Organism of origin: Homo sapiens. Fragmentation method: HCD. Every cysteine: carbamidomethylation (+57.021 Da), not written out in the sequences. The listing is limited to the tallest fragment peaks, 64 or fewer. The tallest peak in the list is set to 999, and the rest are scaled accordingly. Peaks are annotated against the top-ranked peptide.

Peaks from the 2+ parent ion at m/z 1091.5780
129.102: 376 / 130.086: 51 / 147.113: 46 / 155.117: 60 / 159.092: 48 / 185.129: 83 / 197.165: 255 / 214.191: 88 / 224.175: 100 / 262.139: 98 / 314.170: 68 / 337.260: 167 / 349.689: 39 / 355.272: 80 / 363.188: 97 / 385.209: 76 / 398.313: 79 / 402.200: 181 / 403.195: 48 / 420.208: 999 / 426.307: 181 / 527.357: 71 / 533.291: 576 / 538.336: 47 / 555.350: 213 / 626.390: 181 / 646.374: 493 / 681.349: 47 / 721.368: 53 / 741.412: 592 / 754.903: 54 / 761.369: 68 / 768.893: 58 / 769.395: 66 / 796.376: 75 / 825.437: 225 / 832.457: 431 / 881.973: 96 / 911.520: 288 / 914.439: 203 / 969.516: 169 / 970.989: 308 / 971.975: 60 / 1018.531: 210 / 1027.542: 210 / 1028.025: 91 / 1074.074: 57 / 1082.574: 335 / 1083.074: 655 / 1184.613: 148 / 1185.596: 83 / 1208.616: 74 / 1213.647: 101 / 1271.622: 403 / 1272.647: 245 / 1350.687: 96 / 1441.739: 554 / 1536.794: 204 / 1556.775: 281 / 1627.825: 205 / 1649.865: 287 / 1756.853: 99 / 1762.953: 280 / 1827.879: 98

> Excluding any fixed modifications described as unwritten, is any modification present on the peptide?
No modifications to list.

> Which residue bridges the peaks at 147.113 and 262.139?
The gap equals 115.026 and corresponds to aspartate (D), which has a residue mass of 115.027.

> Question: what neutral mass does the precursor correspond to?
2181.141 Da, from (m/z − 1.00728) × 2.

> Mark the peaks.
147.113 → y1 +K
262.139 → y2 +D
363.188 → y3 +T
420.208 → y4 +G
533.291 → y5 +I
646.374 → y6 +L
832.457 → y7 +W
969.516 → y8 +H
1184.613 → y10 +TN
1271.622 → y11 +S
1441.739 → y13 +GL
721.368 → y13++
1556.775 → y14 +D
1627.825 → y15 +A
1756.853 → y16 +E
1827.879 → y17 +A
914.439 → y17++
970.989 → y18++ +L
1027.542 → y19++ +I
355.272 → b3 +KIL
426.307 → b4 +A
555.350 → b5 +E
626.390 → b6 +A
741.412 → b7 +D
911.520 → b9 +GL
1213.647 → b12 +STN
1350.687 → b13 +H
1536.794 → b14 +W
768.893 → b14++
1649.865 → b15 +L
825.437 → b15++
1762.953 → b16 +I
881.973 → b16++
1018.531 → b19++ +GTD
129.102 → y1-H2O
130.086 → y1-NH3
402.200 → y4-H2O
224.175 → b2-H2O
337.260 → b3-H2O
214.191 → a2
398.313 → a4
527.357 → a5
1082.574 → precursor-H2O++
1083.074 → precursor-NH3++
185.129 → LA internal
314.170 → LAE internal
385.209 → LAEA internal
159.092 → imm W
769.395 → b14++ 13C

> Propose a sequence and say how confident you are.
KILAEADGLSTNHWLIGTDK
Confidence in the match: secure, 99%

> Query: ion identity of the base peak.
The peak at m/z 420.208 is assigned to y4, which represents the last 4 residues (GTDK), charge 1+.

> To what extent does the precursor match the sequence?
-0.7 ppm, based on a calculated m/z of 1091.5788.

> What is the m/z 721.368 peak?
m/z 721.368 is identified as y13++, representing the last 13 residues (GLSTNHWLIGTDK), charge 2+.